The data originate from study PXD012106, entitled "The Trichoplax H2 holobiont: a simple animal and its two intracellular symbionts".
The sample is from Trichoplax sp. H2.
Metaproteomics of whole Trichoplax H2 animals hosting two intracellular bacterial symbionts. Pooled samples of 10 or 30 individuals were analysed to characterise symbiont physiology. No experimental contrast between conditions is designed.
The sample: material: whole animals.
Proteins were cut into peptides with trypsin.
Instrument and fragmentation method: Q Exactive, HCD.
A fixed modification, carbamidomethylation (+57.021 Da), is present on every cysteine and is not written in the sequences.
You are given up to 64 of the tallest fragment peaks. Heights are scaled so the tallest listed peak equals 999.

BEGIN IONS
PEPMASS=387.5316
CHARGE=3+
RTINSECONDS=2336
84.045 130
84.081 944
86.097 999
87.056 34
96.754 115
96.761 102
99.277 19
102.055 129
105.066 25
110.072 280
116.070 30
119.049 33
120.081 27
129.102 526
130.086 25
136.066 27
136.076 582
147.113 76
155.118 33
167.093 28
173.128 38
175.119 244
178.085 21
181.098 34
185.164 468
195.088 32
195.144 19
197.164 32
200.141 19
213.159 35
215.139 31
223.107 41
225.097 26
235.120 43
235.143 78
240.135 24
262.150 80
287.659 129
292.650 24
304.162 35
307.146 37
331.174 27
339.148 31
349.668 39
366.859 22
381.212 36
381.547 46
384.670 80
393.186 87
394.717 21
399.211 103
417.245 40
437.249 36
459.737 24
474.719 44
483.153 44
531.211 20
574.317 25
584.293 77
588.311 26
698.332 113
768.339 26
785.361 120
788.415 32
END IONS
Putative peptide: LVYSNGQHSR - 99%
Modifications: none
Molecular formula: C49H77N17O16
Share of listed intensity explained: 53%
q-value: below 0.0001
Protein match: Cytosol aminopeptidase domain-containing protein (TRIADDRAFT_37059, B3RJ17)
Protein positions: 11-20
Measured neutral mass: 1159.573 Da
Peak annotations: {"imm Q-17": 84.05, "imm L/I": 86.10, "imm N": 87.06, "imm H": 110.07, "imm Y": 136.08, "y1": 175.12, "a2": 185.16, "b2": 213.16, "internal-HS": 225.10, "y2": 262.15, "y5^2+": 292.65, "y6^2+": 349.67, "y7-17^2+": 384.67, "y7^2+": 393.19, "y3": 399.21, "y8^2+": 474.72, "y5": 584.29, "y6": 698.33, "y7-17": 768.34, "y7": 785.36}